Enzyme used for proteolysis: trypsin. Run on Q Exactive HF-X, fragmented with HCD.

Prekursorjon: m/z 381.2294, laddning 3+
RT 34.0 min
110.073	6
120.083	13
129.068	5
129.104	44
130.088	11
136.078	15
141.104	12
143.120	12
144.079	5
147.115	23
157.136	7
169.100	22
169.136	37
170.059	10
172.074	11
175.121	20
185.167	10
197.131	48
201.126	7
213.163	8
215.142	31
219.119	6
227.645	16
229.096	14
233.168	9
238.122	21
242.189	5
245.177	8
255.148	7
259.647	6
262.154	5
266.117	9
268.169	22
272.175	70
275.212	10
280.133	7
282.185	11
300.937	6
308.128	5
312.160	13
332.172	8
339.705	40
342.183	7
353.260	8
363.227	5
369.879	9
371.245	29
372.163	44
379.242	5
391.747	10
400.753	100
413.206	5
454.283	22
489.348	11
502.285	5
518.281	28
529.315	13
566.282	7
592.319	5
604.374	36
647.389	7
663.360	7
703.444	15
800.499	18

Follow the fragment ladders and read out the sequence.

The precursor m/z of 381.2294 at charge 3+ translates to a neutral mass of 1140.666 Da.

y ions read from the C-terminal end; the starting point is water plus a proton (19.018):
y1 147.115: +128.097 = K
y2 275.212: +128.097 = K
y4 489.348: +214.136 = possibly L/I + T (order not shown)
y5 604.374: +115.026 = D
y6 703.444: +99.070 = V
y7 800.499: +97.055 = P
Whole peptide (MH+) minus the last y ion: 341.17 = a gap, left open

For the b series, read from the N-terminus and start from a proton (1.007):
b2 172.074: +171.067 = possibly G + N (order not shown)
b3 229.096: +57.022 = G
b4 342.183: +113.087 = L/I

That gives (171.067 Da)GLPVD(214.136 Da)KK; these steps do not settle the rest. Any L could be I.

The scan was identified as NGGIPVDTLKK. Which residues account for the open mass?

NG accounts for the 171.067 gap (calc. 171.064).
TL accounts for the 214.136 gap (calc. 214.132).
Whole peptide: calculated 1140.650 Da, measured 1140.666.

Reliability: almost certain
Assigned peaks:
y1-H2O 129.104
y1-NH3 130.088
a2 144.079
y1 147.115
b2 172.074
b3 229.096
y4²⁺ 245.177
internal GIP 268.169
y2 275.212
internal PVD 312.160
b4 342.183
y7-H2O²⁺ 391.747
y7²⁺ 400.753
internal PVDT 413.206
y4 489.348
y5 604.374
y6 703.444
y7 800.499